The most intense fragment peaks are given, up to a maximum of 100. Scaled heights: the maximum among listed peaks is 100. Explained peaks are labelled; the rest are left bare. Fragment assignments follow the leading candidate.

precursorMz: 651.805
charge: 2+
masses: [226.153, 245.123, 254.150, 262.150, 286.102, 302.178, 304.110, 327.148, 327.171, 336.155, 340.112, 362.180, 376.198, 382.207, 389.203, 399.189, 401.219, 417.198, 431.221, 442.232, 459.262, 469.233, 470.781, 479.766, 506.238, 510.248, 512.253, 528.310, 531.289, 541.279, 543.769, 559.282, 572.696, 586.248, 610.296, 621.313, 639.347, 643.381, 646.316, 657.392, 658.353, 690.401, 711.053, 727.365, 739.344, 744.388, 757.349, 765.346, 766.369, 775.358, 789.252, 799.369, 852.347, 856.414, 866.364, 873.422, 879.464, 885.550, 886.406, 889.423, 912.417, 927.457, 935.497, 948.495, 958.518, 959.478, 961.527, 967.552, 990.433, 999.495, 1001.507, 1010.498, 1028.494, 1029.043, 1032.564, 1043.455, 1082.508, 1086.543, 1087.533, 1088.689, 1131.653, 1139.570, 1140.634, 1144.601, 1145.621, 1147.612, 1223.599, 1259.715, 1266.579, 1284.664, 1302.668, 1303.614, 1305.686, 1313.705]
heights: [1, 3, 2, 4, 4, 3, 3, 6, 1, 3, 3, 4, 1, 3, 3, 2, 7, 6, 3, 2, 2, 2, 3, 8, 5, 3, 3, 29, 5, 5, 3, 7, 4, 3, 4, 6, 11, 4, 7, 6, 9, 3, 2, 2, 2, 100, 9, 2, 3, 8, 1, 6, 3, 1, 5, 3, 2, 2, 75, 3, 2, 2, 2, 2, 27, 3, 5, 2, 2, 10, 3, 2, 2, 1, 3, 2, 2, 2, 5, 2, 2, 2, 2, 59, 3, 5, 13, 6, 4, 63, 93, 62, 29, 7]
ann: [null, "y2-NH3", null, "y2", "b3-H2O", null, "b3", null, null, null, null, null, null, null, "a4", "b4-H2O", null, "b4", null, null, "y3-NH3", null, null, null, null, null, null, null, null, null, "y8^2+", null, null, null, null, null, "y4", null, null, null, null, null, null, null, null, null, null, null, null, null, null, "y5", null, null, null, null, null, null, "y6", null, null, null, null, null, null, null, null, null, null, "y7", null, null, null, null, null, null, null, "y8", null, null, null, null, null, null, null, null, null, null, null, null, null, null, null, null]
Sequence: DTSISC[Carbamidomethyl]YK[hydroxyisobutyryl]SR
Conf.: 90%
Mods: carbamidomethylation on C6 and hydroxyisobutyrylation on K8
Explained intensity: 16%
Backbone bonds with an ion: 6 of 9
Protein match: Fermitin family homolog 2 (Fermt2, Q8CIB5)
Precursor neutral mass: 1301.595 Da

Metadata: Source species: Mus musculus. Experimental condition: material: kidney. The peptides come from proteins digested with trypsin. Acquired on timsTOF Pro. Processing: isotope clusters collapsed and converted to charge 1; other peaks left as measured.